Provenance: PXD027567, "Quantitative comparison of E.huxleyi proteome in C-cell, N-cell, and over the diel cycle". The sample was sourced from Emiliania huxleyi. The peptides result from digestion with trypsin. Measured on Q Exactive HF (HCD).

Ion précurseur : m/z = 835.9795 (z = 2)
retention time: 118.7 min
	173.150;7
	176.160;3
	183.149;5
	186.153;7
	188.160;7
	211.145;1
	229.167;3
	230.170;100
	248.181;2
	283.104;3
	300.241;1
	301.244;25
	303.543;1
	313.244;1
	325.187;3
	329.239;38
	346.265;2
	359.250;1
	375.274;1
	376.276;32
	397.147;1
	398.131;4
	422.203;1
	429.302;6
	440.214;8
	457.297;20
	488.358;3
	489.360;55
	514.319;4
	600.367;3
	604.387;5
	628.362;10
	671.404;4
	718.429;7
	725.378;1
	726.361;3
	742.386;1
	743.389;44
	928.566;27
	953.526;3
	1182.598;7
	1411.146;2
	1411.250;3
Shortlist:
#1 [+229.1629]-VQGNDPINDIK[+229.1629], 99%
Mods: a TMT 6/10/11-plex tag on the N-terminus and a TMT 6/10/11-plex tag on K11
Elemental formula: C67[13C]8H125N17[15N]2O23
Calculated monoisotopic mass: 1669.9405 Da
Matched intensity: 87%
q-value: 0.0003
Organism: Emiliania huxleyi
Measured neutral mass: 1669.944 Da
Matched peaks: 183.149: int. PI-CO, 211.145: int. PI, 230.170: cleaved tag, 301.244: a1, 325.187: int. PIN, 329.239: b1, 359.250: y1-NH3, 376.276: y1, 429.302: a2, 440.214: int. NDPI, 457.297: b2, 489.360: y2, 514.319: b3, 600.367: a4, 604.387: y3, 628.362: b4, 718.429: y4, 725.378: b5-H2O, 726.361: b5-NH3, 743.389: b5, 928.566: y6, 953.526: b7, 1182.598: b9